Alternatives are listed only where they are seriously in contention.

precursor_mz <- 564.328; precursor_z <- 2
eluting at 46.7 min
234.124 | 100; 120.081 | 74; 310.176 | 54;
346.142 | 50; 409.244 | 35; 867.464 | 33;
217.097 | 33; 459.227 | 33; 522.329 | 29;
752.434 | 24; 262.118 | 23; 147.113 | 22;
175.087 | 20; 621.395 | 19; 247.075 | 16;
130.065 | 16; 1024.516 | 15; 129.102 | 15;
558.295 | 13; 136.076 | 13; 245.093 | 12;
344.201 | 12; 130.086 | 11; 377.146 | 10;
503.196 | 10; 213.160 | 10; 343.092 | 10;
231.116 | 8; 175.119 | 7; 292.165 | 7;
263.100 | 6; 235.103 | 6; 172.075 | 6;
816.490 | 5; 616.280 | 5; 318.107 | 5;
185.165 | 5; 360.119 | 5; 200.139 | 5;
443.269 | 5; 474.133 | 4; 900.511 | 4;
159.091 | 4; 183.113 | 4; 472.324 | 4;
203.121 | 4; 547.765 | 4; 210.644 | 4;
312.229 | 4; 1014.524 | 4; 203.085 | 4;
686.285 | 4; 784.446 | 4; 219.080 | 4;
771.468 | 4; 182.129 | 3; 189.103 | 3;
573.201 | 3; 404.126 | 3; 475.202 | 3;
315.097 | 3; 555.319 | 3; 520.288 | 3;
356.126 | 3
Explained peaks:
ion	m/z
y1	175.119
a2	200.139
y8	900.511
y4	472.324
y7	771.468
precursor-H2O^2	555.319
Peptide candidates:
  QVEDALALIR, probability 35%
  none of these, probability 65%

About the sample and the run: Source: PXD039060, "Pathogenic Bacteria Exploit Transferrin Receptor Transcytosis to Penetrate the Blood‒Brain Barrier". Organism(s): Homo sapiens. Sample details: strain: HBMEC (human brain microvascular endothelial cells). Proteins were digested with trypsin. For these measurements the instrument was Q Exactive HF and fragmentation was done by HCD.